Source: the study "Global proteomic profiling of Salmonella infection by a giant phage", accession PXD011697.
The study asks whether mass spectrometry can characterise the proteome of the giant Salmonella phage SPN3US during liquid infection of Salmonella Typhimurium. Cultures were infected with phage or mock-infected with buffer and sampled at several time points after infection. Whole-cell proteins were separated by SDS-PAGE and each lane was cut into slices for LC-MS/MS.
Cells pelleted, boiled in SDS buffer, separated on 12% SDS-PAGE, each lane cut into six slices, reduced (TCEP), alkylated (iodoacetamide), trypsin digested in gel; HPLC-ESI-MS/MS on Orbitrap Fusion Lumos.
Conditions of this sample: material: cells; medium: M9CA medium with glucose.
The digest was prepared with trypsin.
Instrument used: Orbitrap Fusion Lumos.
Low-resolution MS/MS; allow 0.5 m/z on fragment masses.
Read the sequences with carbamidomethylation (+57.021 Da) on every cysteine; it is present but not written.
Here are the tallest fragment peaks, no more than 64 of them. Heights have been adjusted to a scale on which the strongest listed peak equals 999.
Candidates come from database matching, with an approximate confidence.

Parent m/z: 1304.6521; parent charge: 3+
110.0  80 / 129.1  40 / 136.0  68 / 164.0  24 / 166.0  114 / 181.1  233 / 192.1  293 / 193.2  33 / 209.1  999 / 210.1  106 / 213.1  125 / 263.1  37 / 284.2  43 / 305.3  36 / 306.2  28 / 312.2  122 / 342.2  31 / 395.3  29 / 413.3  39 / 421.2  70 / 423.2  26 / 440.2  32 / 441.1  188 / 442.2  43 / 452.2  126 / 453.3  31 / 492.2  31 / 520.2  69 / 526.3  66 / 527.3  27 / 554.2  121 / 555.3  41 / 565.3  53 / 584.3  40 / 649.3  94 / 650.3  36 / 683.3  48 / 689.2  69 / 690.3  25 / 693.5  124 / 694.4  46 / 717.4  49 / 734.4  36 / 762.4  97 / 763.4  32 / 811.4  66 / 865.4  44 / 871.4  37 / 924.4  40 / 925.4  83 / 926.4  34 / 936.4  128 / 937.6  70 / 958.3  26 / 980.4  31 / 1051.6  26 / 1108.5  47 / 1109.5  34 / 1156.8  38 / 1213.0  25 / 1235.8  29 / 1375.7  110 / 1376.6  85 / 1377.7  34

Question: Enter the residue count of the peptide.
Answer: Its length is 37 residues.

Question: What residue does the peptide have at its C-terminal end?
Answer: Lysine (K).

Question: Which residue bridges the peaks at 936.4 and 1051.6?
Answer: Gap: 115.2 | Match: aspartate (D) | Residue mass: 115.0

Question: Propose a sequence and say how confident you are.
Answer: AHPDVELYTASIDQGLNEHGYIIPGLGDAGDKIFGTK
How sure: 99%

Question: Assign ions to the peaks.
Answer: b2 at 209.1, b2-NH3 at 192.1, a2 at 181.1, y9 at 936.4, y4 at 452.2, y6 at 693.5, y14 at 1375.7, b7 at 762.4, b6 or b12^2 at 649.3, y14 13C at 1376.6, b8 at 925.4, imm(H) at 110.0, y9 13C at 937.6, b4 at 421.2, b5 at 520.2, imm(Y) at 136.0, y10^2 at 526.3, y5 at 565.3, y11 at 1108.5, y6 13C at 694.4, y8 at 865.4, y1-H2O at 129.1, y3 at 305.3, b8 13C at 926.4, y11 13C at 1109.5, b7 13C at 763.4, y4 13C at 453.3, y10 at 1051.6

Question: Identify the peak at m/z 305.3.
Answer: Peak at m/z 305.3, assigned y3: the last 3 residues (GTK), charge 1+.

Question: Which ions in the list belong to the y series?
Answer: y3, y4, y5, y6, y8, y9, y10, y11 and y14.